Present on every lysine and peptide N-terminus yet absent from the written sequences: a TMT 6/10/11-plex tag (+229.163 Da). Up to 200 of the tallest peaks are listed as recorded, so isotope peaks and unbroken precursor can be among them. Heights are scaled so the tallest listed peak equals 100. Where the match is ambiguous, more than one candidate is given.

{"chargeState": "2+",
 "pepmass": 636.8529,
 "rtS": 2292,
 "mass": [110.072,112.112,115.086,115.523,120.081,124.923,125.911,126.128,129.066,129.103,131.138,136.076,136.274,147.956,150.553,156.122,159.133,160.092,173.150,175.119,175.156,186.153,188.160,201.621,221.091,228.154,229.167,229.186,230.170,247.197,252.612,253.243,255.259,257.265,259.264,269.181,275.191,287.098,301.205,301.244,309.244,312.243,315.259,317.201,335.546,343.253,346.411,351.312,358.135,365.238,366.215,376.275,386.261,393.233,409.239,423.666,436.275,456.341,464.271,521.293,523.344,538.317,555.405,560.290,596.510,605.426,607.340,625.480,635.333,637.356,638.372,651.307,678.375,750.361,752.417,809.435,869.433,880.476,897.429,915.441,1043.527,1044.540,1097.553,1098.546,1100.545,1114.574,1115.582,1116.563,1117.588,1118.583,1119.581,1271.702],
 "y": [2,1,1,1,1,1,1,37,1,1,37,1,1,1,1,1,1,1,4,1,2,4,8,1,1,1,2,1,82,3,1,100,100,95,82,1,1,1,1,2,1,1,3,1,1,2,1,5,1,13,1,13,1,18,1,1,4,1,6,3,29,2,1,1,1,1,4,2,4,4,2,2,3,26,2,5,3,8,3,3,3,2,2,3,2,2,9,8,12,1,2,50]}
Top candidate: YAGNDFK (prob. 98%)
PTMs: only the fixed ones; Elemental formula: C53[13C]8H91N11[15N]2O16; Share of listed intensity explained: 34%; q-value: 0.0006; Measured neutral mass: 1271.691 Da; Residues whose order the peaks leave open: N4-D5
Peak labels: 120.081: Imm-F | 126.128: reporter ion | 131.138: reporter ion | 136.076: Imm-Y | 230.170: whole tag | 365.238: a1 | 376.275: y1 | 393.233: b1 | 436.275: a2 | 464.271: b2 | 521.293: b3 | 523.344: y2 | 750.361: b5 | 752.417: y4 | 809.435: y5 | 869.433: a6 | 880.476: y6 | 897.429: b6

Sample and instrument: Sample source (organism): Lathyrus oleraceus subsp. oleraceus. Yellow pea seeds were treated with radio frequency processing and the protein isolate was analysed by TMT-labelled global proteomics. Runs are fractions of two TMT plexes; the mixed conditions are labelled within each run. The sample: material: seed protein isolate. For digestion, trypsin was used. Note that the instrument was Q Exactive.